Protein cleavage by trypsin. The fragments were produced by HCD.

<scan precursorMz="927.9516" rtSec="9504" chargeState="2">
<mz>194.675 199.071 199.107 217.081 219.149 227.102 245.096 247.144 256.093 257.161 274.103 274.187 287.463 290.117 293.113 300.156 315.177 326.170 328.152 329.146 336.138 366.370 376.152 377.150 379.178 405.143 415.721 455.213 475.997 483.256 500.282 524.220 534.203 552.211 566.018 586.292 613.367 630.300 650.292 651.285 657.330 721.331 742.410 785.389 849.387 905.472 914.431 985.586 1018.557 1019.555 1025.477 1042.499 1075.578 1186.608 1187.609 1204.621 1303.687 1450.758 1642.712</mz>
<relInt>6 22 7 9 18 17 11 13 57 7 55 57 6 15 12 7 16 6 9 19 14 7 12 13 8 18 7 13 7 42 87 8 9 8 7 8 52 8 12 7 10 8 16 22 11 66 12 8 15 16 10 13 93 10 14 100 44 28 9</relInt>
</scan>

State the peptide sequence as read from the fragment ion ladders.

The precursor's neutral mass is 1853.889 Da, given m/z 927.9516 and charge 2+.

The y-ion series, read from the C-terminus, with a start of 19.018 (water plus a proton):
y2 274.187: +255.169 = maybe R + V; order not shown
y4 500.282: +226.095 = maybe E + P; order not shown
y5 613.367: +113.085 = L/I
y6 742.410: +129.043 = E
y7 905.472: +163.062 = Y
y8 1018.557: +113.085 = L/I
y9 1075.578: +57.021 = G
y10 1204.621: +129.043 = E
y11 1303.687: +99.066 = V
y12 1450.758: +147.071 = F
Last y -> MH+ (whole peptide): 404.14 = an open gap

From a start of one proton (1.007), the b ions read from the N-terminal end:
b2 217.081: +216.074 = maybe C + L/I, or D + T, or E + S; order not shown
b3 274.103: +57.022 = G
b4 405.143: +131.040 = M
b5 552.211: +147.068 = F
b6 651.285: +99.074 = V

These steps get as far as [216.074 Da]GMFVEGLYEL[226.095 Da][255.169 Da], leaving the gaps open. Read L as L or I.

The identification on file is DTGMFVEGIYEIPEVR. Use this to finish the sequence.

The gap of 216.074 is DT, calculated 216.075.
The gap of 226.095 is PE, calculated 226.095.
The gap of 255.169 is VR, calculated 255.170.
Its calculated mass is 1853.887 Da, and the precursor gives 1853.889.

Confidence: 0.99
Fragment matches:
y2 274.187
y4 500.282
y5 613.367
y6 742.410
y7 905.472
y8 1018.557
y9 1075.578
y10 1204.621
y11 1303.687
y12 1450.758
b2 217.081
b3 274.103
b4 405.143
b5 552.211
b6 651.285
y2-NH3 257.161
y4-NH3 483.256
y10-H2O 1186.608
b2-H2O 199.071
b3-H2O 256.093
b5-H2O 534.203
a4 377.150
a5 524.220
internal PE-CO 199.107
internal FV-CO 219.149
internal PE 227.102
internal FV 247.144
internal TGM 290.117
internal YE 293.113
internal EGI 300.156
internal PEV 326.170
internal GMF 336.138
y8 isotope 1019.555
y10-H2O isotope 1187.609
Another precursor seems to contribute: KIPELDALTM(ox)SYNAIQEGAAGVDM(ox)GR (3+), giving y3 379.178, y6 650.292, y7 721.331, y9 849.387